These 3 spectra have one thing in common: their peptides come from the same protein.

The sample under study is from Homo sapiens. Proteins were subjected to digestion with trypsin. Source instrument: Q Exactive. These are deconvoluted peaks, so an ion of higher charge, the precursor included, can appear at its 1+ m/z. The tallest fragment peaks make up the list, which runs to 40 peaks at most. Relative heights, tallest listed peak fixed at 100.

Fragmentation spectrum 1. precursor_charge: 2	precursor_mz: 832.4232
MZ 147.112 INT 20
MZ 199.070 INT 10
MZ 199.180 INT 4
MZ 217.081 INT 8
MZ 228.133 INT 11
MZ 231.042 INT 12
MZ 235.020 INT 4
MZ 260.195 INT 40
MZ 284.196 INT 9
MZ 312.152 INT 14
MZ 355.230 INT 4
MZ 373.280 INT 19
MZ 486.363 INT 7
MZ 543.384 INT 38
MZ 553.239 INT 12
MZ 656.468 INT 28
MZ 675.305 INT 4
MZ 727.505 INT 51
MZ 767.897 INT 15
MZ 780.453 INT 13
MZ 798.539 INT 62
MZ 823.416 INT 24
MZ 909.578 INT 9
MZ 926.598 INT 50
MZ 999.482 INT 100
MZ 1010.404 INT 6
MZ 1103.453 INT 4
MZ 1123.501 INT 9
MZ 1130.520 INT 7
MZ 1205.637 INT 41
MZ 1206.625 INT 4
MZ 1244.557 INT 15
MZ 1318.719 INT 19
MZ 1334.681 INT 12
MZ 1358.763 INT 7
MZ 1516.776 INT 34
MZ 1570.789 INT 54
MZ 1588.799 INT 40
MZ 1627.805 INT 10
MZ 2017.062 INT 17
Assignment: ESLC[Glutathione]QAALGLILK, probability 90%
Fragment assignments:
mz,ion
147.112,y_1+
199.070,b_2-H2O+
217.081,b_2+
260.195,y_2+
284.196,internal LGL
312.152,b_3-H2O+
355.230,internal ALGL
373.280,y_3+
486.363,y_4+
543.384,y_5+
656.468,y_6+
727.505,y_7+
767.897,y_12++
798.539,y_8+
823.416,precursor-H2O++
909.578,y_9-NH3+
926.598,y_9+
1103.453,b_8-H2O+
1334.681,y_10+
1516.776,y_12-H2O+

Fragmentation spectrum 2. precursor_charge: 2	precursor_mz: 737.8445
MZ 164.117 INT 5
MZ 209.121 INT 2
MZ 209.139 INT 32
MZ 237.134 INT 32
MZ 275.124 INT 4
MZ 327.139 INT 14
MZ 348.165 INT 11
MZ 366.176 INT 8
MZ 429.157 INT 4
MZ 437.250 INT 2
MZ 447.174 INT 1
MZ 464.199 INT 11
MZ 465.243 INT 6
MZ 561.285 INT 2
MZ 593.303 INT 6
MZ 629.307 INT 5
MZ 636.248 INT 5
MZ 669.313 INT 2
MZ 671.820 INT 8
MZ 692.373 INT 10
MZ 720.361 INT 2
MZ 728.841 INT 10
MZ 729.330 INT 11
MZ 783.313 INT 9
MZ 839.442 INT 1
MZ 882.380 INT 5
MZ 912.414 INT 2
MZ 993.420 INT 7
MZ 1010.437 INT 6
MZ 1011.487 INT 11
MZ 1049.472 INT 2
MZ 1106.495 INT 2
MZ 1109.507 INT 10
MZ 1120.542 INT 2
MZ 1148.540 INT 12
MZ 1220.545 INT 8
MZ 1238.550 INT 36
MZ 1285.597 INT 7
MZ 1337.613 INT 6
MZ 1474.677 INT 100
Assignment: HVEVQVFGDHHGN, probability 99%
Fragment assignments:
mz,ion
209.139,a_2+
237.134,b_2+
275.124,internal HH
327.139,y_3+
348.165,b_3-H2O+
366.176,b_3+
437.250,a_4+
447.174,y_4-NH3+
464.199,y_4+
465.243,b_4+
593.303,b_5+
636.248,y_6+
669.313,y_12++
671.820,b_12++
692.373,b_6+
728.841,precursor-H2O++
729.330,precursor-NH3++
783.313,y_7+
839.442,b_7+
882.380,y_8+
993.420,y_9-NH3+
1010.437,y_9+
1011.487,b_9+
1109.507,y_10+
1120.542,a_10+
1148.540,b_10+
1220.545,y_11-H2O+
1238.550,y_11+
1285.597,b_11+
1337.613,y_12+
1474.677,precursor+

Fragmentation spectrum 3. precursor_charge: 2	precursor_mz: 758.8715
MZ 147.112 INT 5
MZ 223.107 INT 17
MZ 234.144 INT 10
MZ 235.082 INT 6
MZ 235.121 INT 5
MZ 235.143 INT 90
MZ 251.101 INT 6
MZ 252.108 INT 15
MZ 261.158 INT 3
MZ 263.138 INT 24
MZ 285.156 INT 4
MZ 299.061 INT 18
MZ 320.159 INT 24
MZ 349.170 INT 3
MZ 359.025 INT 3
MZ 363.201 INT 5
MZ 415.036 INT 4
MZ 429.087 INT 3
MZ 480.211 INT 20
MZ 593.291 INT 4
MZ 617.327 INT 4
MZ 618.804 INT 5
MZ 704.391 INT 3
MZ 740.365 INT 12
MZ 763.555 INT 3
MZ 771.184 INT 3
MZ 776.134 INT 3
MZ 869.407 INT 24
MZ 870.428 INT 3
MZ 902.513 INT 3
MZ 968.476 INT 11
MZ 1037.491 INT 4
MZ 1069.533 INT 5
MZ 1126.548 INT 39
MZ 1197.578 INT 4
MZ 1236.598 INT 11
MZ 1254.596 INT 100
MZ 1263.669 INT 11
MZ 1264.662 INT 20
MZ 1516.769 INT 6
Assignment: YVGAGTVEFIMDSK, probability 99%
Fragment assignments:
mz,ion
147.112,y_1+
234.144,y_2+
235.143,a_2+
261.158,internal FI
263.138,b_2+
285.156,internal VGAG
320.159,b_3+
349.170,y_3+
480.211,y_4+
593.291,y_5+
618.804,y_12-H2O++
740.365,y_6+
869.407,y_7+
968.476,y_8+
1069.533,y_9+
1126.548,y_10+
1197.578,y_11+
1236.598,y_12-H2O+
1254.596,y_12+

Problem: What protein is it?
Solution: Methylcrotonoyl-CoA carboxylase subunit alpha, mitochondrial (MCCC1, Q96RQ3).

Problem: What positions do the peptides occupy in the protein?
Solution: HVEVQVFGDHHGN (255-267), YVGAGTVEFIMDSK (315-328), ESLCQAALGLILK (506-518).

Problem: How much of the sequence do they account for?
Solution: 40 of 725 residues (6%).